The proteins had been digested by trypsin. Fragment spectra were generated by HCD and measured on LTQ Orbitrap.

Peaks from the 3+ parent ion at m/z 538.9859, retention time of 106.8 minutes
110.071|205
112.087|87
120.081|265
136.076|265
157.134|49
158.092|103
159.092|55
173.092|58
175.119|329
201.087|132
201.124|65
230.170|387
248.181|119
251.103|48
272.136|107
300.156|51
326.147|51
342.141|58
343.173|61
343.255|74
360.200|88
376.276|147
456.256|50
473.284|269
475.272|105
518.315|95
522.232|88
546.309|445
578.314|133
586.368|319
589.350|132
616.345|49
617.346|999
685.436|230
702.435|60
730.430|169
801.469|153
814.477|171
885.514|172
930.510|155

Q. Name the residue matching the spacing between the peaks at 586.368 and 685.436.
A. It works out to 99.068, which fits valine (V) (residue mass 99.068).

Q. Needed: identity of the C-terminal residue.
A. Arginine, written R.

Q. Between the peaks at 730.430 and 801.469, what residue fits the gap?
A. The match is alanine (A): gap 71.039, residue mass 71.037.

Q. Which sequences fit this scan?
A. {"(+229.16)-TGSAAIAEVLLNAR": "99%"}

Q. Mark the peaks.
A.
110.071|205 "none"
112.087|87 "imm. R-NH3"
120.081|265 "none"
136.076|265 "none"
157.134|49 "none"
158.092|103 "y1-NH3"
159.092|55 "none"
173.092|58 "internal AE-CO"
175.119|329 "y1"
201.087|132 "internal AE"
201.124|65 "none"
230.170|387 "tag ion"
248.181|119 "none"
251.103|48 "none"
272.136|107 "none"
300.156|51 "internal AEV"
326.147|51 "none"
342.141|58 "none"
343.173|61 "y3-NH3"
343.255|74 "none"
360.200|88 "y3"
376.276|147 "none"
456.256|50 "y4-NH3"
473.284|269 "y4"
475.272|105 "b3"
518.315|95 "a4"
522.232|88 "none"
546.309|445 "b4"
578.314|133 "none"
586.368|319 "y5"
589.350|132 "a5"
616.345|49 "none"
617.346|999 "b5"
685.436|230 "y6"
702.435|60 "a6"
730.430|169 "b6"
801.469|153 "b7"
814.477|171 "y7"
885.514|172 "y8"
930.510|155 "b8"

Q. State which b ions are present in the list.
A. b3, b4, b5, b6, b7 and b8.

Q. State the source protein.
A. Histone-lysine N-methyltransferase EHMT2 (EHMT2, Q96KQ7), residues 828 to 841.